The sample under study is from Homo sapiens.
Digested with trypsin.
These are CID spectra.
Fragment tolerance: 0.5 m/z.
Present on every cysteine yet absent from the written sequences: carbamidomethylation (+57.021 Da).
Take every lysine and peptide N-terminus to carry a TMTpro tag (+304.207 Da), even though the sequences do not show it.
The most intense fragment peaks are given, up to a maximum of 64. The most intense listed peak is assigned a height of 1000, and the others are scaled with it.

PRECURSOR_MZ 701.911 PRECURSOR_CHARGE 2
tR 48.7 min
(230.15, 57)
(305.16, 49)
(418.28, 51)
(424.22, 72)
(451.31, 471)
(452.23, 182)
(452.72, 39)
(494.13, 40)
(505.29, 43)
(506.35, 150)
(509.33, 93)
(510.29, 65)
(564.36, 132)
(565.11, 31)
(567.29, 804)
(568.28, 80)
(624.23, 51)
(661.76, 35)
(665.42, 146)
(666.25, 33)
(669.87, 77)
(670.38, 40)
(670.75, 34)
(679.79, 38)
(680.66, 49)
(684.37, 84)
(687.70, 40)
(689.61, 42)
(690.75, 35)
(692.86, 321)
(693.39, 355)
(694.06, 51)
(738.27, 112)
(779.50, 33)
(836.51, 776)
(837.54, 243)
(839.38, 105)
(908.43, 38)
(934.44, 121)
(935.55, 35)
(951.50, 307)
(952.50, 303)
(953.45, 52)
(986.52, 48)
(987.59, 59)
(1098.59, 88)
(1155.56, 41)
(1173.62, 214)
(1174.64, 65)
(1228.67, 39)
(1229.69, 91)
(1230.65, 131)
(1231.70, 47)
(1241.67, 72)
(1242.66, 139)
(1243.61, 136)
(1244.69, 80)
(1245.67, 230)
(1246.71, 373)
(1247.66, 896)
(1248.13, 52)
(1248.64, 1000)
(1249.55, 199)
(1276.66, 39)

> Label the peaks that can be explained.
567.29 -> b2+ | 836.51 -> y5+ | 451.31 -> y1+ | 692.86 -> parent-H2O++ | 951.50 -> y6+ | 837.54 -> y5+ isotope | 452.23 -> b1+ | 665.42 -> y3+ | 564.36 -> y2+ | 934.44 -> b6-H2O+ or y6-NH3+ | 738.27 -> b4+ | 839.38 -> b5+ | 568.28 -> b2+ isotope | 424.22 -> a1+ | 624.23 -> b3+ | 666.25 -> y3+ isotope | 779.50 -> y4+

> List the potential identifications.
1. FDGNTLK | 99%

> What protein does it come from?
NudC domain-containing protein 1 (NUDCD1, Q96RS6), residues 423 to 429.

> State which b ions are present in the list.
b1, b2, b3, b4 and b5.